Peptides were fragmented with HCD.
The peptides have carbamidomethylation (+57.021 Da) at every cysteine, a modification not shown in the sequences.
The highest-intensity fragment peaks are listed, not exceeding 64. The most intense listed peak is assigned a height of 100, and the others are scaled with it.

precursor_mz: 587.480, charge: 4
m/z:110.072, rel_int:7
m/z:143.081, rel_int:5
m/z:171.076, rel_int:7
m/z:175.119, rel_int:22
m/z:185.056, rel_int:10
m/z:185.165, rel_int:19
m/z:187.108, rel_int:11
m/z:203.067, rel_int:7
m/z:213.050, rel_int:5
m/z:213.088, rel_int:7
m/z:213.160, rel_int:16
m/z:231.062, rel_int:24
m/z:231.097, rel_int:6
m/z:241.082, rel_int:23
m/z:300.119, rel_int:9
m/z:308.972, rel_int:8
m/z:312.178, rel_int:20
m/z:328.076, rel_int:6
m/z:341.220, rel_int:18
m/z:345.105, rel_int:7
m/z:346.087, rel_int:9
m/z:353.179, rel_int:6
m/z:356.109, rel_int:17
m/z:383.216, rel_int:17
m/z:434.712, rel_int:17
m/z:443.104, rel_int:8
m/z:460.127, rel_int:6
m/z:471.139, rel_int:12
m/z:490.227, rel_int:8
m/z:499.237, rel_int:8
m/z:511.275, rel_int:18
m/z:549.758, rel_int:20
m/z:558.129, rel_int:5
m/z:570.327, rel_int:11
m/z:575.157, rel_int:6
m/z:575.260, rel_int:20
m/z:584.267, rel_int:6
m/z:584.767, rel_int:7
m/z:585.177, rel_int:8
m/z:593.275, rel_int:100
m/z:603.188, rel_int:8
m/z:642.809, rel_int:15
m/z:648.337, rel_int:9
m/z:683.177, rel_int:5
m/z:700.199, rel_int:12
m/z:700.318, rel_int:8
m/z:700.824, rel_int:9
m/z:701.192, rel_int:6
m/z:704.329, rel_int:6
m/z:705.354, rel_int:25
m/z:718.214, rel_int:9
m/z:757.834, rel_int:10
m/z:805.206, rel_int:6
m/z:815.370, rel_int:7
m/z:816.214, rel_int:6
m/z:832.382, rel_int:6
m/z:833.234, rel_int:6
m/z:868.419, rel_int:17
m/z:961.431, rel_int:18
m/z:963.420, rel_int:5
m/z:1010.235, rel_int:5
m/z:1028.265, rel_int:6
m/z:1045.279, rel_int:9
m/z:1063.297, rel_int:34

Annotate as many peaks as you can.
Imm-H (110.072) | y1 (175.119) | int. VS (187.108) | int. DD-CO (203.067) | int. DD (231.062) | a2 (231.097) | b2-H2O (241.082) | y2 (312.178) | int. DDN (345.105) | int. DDD (346.087) | y6 2+ (353.179) | b3-H2O (356.109) | y3 (383.216) | y7 2+ (434.712) | b4-H2O (471.139) | y8-H2O 2+ (490.227) | y8 2+ (499.237) | y4 (511.275) | y9 2+ (549.758) | y10-H2O 2+ (584.267) | y10-NH3 2+ (584.767) | b5-H2O (585.177) | y10 2+ (593.275) | b5 (603.188) | y11 2+ (642.809) | y5 (648.337) | y12 2+ (700.318) | y12 2+ 13C (700.824) | b6-NH3 (701.192) | y6 (705.354) | b6 (718.214) | y13 2+ (757.834) | b7-NH3 (816.214) | y7 (868.419) | b9-H2O (1045.279) | b9 (1063.297)

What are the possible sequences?
EEDDNDDDDVSTEYGHQAHR (99%)

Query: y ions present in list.
y1, y2, y3, y4, y5, y6, y7, y8, y9, y10, y11, y12 and y13.

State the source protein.
Sarcoplasmic reticulum histidine-rich calcium-binding protein (HRC, P23327), residues 301 to 320.